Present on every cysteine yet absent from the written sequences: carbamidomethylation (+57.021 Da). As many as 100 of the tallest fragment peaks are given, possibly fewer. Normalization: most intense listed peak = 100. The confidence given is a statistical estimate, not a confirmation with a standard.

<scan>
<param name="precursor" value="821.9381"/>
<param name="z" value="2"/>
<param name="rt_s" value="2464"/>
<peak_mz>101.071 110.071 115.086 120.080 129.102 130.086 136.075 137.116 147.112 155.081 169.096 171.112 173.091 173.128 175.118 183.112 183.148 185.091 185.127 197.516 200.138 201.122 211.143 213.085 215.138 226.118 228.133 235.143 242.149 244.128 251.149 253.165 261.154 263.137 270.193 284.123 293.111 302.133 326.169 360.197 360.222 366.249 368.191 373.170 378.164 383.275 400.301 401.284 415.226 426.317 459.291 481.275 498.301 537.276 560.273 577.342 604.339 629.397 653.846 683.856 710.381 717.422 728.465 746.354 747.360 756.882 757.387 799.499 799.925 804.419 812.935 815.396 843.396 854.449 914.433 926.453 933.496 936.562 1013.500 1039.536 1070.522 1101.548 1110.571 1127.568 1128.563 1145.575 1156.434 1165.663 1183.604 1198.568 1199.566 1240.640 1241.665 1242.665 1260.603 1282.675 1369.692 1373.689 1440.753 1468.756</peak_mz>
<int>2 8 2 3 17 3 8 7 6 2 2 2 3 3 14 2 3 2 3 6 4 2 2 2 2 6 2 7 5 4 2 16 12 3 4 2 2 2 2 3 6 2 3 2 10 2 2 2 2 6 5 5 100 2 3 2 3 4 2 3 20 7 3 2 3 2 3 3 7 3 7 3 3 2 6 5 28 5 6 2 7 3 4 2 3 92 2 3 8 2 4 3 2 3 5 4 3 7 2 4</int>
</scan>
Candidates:
- LRLDPDSEIATTGVR (confident)
PTMs: none; Chemical formula: C69H119N21O25; Precursor error: -4.2 ppm; From protein: E3 SUMO-protein ligase PIAS4 (PIAS4, Q8N2W9); Protein positions: 307-321; Protein's organism: Homo sapiens
Matched peaks: int. AT-H2O 155.081, int. AT 173.091, y1 175.118, int. DP-CO 185.091, int. IA 185.127, int. DP 213.085, b2-NH3 253.165, b2 270.193, int. LDP 326.169, b3-NH3 366.249, b3 383.275, y4-NH3 415.226, b4-NH3 481.275, b4 498.301, b5-H2O 577.342, y6 604.339, b6 710.381, y7 717.422, y14-NH3²⁺ 756.882, y14-NH3²⁺ M+1 757.387, precursor-H2O²⁺ 812.935, b8 926.453, y9 933.496, b9 1039.536, b10 1110.571, y11-H2O 1127.568, y11-H2O M+1 1128.563, y11 1145.575, y12 1260.603, b13 1369.692, y13 1373.689, b14 1468.756

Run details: The sample under study is from Homo sapiens. Recorded for this sample: strain: HEK293; material: cells; extract: total proteome; method: SILAC labelling; fraction: 09. The protease here was trypsin. Note that fragmentation was by HCD.